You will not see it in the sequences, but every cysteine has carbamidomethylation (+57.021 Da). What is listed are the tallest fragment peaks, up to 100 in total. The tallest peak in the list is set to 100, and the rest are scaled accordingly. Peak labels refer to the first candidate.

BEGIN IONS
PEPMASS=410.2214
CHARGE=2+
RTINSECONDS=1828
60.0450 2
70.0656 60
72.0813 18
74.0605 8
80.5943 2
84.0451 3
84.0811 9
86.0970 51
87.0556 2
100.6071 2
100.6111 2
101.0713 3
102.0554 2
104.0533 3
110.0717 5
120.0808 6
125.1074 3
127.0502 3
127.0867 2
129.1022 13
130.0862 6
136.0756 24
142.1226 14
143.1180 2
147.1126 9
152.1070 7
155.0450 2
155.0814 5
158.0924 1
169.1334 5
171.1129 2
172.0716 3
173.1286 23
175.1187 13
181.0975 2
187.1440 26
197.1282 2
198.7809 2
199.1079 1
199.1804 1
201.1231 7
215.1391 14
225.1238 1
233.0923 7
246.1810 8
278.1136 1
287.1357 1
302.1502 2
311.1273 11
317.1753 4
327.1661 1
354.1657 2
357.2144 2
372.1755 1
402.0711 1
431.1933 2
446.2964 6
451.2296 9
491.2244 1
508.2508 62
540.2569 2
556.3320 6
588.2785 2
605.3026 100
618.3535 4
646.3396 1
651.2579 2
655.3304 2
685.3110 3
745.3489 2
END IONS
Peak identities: 70.0656 is imm P, 74.0605 is imm T, 84.0451 is imm E-H2O, 86.0970 is imm L/I, 102.0554 is imm E, 120.0808 is imm F, 127.0867 is int. PG-CO, 155.0814 is int. PG, 158.0924 is y1-NH3, 171.1129 is int. TP-CO, 175.1187 is y1, 181.0975 is int. TP-H2O, 187.1440 is a2, 197.1282 is b2-H2O, 199.1079 is int. TP, 215.1391 is b2, 287.1357 is y2-NH3, 302.1502 is int. PGF, 431.1933 is int. PGFE, 451.2296 is y3, 491.2244 is y4-NH3, 508.2508 is y4, 588.2785 is y5-NH3, 605.3026 is y5
Leading candidate: LTPGFER
Match probability: 90%
PTMs: none; Elemental formula: C37H58N10O11; Theoretical neutral mass: 818.4287 Da; Precursor error: -0.5 ppm; Matched intensity: 61%; Bonds covered: 4 of 6; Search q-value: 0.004

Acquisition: The sample comes from Schistosoma mansoni. The sample: material: esophageal fragment; time: adult, 45 days after mouse infection. The peptides come from proteins digested with trypsin.